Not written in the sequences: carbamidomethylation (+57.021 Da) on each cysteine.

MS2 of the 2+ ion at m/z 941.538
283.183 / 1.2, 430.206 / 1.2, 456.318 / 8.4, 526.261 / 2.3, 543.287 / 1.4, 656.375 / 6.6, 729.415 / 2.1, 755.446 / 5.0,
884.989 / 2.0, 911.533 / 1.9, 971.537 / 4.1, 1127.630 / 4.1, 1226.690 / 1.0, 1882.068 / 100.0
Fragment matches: 430.206 is int PAFN, 456.318 is y(4), 526.261 is b(5)-NH3, 543.287 is b(5), 656.375 is b(6), 729.415 is y(7), 755.446 is b(7), 884.989 is y(17)²⁺, 911.533 is b(9), 971.537 is y(9), 1127.630 is y(11), 1226.690 is y(12), 1882.068 is precursor
Suggested sequence: LPAFNIVGVLEGTDPVLK
How sure: strong
Modifications: none | Calculated mass: 1881.0612 Da | Backbone bonds with an ion: 7 of 17 | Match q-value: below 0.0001 | Protein's organism: Flavobacterium johnsoniae | Precursor neutral mass: 1881.061 Da | Order taken from the database: P2-N5, G8-V9, L10-E11, G12-D14, P15-K18

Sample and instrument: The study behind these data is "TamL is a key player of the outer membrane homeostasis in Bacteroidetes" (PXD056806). Sample organism: Flavobacterium johnsoniae. Experimental condition: medium: CYE medium. Enzyme used for proteolysis: trypsin. Spectrometer: timsTOF Pro.